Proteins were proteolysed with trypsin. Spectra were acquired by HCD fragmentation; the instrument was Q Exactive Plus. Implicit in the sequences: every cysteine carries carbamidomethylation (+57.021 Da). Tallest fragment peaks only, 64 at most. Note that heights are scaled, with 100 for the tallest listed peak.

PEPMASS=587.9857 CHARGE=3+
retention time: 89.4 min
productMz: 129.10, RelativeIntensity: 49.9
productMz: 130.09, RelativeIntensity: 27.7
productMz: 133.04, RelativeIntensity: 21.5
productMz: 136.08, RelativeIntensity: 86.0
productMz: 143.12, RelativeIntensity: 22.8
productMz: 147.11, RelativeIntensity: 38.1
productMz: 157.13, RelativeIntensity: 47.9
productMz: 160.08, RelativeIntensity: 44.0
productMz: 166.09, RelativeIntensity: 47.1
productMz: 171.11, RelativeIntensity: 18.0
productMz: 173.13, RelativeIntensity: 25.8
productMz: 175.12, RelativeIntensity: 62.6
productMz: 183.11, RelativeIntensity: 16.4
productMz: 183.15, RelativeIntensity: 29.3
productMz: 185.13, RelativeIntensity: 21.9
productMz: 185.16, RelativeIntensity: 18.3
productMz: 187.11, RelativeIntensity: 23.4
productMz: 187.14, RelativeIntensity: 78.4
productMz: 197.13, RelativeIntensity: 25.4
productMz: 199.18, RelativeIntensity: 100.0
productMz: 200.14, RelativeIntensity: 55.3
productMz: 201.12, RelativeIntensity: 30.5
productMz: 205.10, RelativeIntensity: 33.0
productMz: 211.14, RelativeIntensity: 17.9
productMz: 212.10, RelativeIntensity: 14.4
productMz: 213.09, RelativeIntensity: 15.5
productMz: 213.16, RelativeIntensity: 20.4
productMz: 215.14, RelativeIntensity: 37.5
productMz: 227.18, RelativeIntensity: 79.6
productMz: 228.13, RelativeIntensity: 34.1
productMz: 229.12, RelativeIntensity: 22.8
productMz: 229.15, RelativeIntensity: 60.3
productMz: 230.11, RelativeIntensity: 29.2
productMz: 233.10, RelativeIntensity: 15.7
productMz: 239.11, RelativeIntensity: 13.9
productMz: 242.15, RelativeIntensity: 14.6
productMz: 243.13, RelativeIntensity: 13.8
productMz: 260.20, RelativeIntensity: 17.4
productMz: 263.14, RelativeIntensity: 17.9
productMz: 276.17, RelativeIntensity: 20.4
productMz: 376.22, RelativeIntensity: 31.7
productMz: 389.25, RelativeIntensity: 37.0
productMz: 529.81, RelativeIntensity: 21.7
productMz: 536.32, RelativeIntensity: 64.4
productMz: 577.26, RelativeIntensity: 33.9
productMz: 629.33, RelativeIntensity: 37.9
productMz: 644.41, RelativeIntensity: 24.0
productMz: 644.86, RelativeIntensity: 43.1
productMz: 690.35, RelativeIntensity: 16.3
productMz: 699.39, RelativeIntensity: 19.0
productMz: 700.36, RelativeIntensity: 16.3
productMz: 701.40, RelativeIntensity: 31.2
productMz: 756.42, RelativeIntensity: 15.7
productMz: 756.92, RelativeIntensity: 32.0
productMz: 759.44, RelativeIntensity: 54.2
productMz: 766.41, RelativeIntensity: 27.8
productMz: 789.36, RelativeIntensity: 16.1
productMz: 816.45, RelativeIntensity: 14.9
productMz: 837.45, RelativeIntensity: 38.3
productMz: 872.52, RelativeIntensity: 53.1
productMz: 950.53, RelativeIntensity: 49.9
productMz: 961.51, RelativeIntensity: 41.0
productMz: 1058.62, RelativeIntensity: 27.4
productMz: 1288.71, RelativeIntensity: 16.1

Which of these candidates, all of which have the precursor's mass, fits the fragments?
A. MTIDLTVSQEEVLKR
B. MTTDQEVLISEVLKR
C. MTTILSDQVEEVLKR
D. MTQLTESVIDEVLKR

D

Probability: 0.99
Assigned peaks:
y_1	175.12
y_3-NH3 2+	200.14
a_2	205.10
b_2	233.10
y_9 2+	529.81
y_5	644.41
y_11 2+	644.86
y_12 2+	701.40
y_13-NH3 2+	756.92
y_6	759.44
y_7	872.52
y_9	1058.62
y_11	1288.71
Likely also present: LLIATELFTR (2+, m/z 588.85): b_2 227.18, y_2 276.17, y_4 536.32, y_6 766.41, y_7 837.45, y_8 950.53